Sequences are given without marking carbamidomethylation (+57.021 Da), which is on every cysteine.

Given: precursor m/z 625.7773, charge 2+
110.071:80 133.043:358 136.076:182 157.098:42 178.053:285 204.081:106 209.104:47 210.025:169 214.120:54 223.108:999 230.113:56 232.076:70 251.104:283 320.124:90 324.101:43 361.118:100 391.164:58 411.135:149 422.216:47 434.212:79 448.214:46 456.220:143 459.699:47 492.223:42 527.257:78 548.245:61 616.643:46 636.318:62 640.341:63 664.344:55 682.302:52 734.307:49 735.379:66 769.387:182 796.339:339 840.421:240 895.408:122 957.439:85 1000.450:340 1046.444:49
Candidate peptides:
* SYCAEIAHNVS, 99%
PTMs: only the fixed ones | Formula: C52H79N15O19S | Calculated mass: 1249.5397 Da | Species: Homo sapiens | Cleavage: one end was not made by the enzyme | Order not shown by the fragments: S1-Y2, H8-N9, V10-S11
Peak annotations:
110.071 80 imm(H)
133.043 358 imm(C(cam))
136.076 182 imm(Y)
157.098 42 ?
178.053 285 ?
204.081 106 internal CA-CO
209.104 47 internal AH
210.025 169 ?
214.120 54 internal NV
223.108 999 a2
230.113 56 ?
232.076 70 internal CA
251.104 283 b2
320.124 90 ?
324.101 43 internal YC
361.118 100 internal CAE
391.164 58 ?
411.135 149 b3
422.216 47 internal AHNV
434.212 79 ?
448.214 46 ?
456.220 143 y4
459.699 47 ?
492.223 42 y9-NH3++
527.257 78 y5
548.245 61 ?
616.643 46 ?
636.318 62 ?
640.341 63 y6
664.344 55 ?
682.302 52 ?
734.307 49 ?
735.379 66 ?
769.387 182 y7
796.339 339 ?
840.421 240 y8
895.408 122 ?
957.439 85 ?
1000.450 340 y9
1046.444 49 b9

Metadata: Material from Homo sapiens was analysed. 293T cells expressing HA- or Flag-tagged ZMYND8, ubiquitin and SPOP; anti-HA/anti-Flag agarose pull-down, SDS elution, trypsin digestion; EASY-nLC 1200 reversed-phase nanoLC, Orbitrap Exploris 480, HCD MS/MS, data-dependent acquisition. The sample: strain: HEK293T; material: cell lysate immunoprecipitate; genotype: overexpression of tagged ZMYND8, ubiquitin and SPOP. The digestion used trypsin. Processing: isotope clusters collapsed and converted to charge 1; other peaks left as measured.